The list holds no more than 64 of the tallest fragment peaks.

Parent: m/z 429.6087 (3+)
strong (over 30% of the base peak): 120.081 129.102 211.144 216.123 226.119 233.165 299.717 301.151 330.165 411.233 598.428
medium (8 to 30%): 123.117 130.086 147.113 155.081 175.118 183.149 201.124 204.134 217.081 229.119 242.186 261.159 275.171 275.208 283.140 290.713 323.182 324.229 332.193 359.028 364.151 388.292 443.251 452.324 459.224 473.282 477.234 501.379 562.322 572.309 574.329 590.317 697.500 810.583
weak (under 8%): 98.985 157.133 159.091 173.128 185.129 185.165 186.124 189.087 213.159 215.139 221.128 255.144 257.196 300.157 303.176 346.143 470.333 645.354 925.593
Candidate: LFTDLVPLIKK
Assignment confidence: 99%
Formula: C63H107N13O15 | Theoretical neutral mass: 1285.8010 Da | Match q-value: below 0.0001
Marked peaks: 598.428 (y5), 120.081 (F immonium), 129.102 (y1-H2O), 233.165 (a2), 299.717 (y5 2+), 330.165 (internal TDL), 477.234 (b4), 275.208 (y2), 147.113 (y1), 324.229 (internal PLI), 388.292 (y3), 261.159 (b2), 364.151 (internal FTD), 501.379 (y4), 452.324 (internal PLIK), 572.309 (b5-H2O), 562.322 (a5), 590.317 (b5), 810.583 (y7), 459.224 (b4-H2O), 130.086 (y1-NH3), 697.500 (y6), 257.196 (y2-H2O)

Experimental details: Sample: Maribacter sp. MAR_2009_72. Experimental condition: strain: MAR_2009_72 (DSM 29384); material: cells; medium: HaHa_100V with 0.3 g/L casamino acids; treatment: galactose; dose: 2 g/L; time: harvest at OD600 0.25. The digesting enzyme was trypsin. Spectra from Q Exactive HF, fragmentation method HCD.